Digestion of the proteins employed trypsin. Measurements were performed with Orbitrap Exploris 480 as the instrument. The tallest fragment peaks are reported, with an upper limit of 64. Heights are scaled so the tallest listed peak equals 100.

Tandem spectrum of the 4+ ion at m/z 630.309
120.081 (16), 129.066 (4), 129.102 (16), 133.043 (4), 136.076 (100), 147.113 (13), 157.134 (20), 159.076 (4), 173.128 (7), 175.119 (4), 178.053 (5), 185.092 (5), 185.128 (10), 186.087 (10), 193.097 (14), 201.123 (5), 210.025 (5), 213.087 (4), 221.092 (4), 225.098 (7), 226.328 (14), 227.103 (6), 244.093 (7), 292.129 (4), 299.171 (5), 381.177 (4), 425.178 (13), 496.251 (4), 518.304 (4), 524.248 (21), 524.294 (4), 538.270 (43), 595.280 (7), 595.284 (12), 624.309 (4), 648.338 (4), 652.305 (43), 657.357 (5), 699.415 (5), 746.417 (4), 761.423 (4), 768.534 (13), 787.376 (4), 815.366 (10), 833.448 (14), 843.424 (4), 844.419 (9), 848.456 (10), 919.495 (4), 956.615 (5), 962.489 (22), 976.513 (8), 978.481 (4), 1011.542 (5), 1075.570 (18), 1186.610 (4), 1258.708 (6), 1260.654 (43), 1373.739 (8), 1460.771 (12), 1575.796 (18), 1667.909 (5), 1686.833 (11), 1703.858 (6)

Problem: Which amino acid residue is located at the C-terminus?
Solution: K, lysine.

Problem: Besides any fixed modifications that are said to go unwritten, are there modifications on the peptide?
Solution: No, there is none to report.

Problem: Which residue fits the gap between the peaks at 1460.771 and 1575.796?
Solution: The observed gap, 115.025, agrees with the residue mass of aspartate (D), 115.027.

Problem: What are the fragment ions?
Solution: 129.066 -> int AG, 129.102 -> y1-H2O+, 136.076 -> Imm-Y, 147.113 -> y1+, 159.076 -> int SA, 173.128 -> int SI-CO, 186.087 -> int GQ, 193.097 -> int GY-CO, 201.123 -> int SI, 221.092 -> int GY, 225.098 -> b2+, 244.093 -> int QD, 292.129 -> int YQ, 299.171 -> int IGQ, 425.178 -> b4+, 496.251 -> a5+, 518.304 -> y4+, 524.248 -> b5+, 595.284 -> b6+, 624.309 -> a7+, 652.305 -> b7+, 746.417 -> y6+, 787.376 -> a8+, 815.366 -> b8+, 833.448 -> y7+, 843.424 -> y15-H2O++, 962.489 -> y8+, 1075.570 -> y9+, 1186.610 -> y10-NH3+, 1260.654 -> y11+, 1373.739 -> y12+, 1460.771 -> y13+, 1575.796 -> y14+, 1686.833 -> y15-NH3+, 1703.858 -> y15+

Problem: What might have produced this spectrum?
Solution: HSAEVAGYQDSIGQLESDLRNTK (99%)

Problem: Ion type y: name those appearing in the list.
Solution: y1, y4, y6, y7, y8, y9, y11, y12, y13, y14 and y15.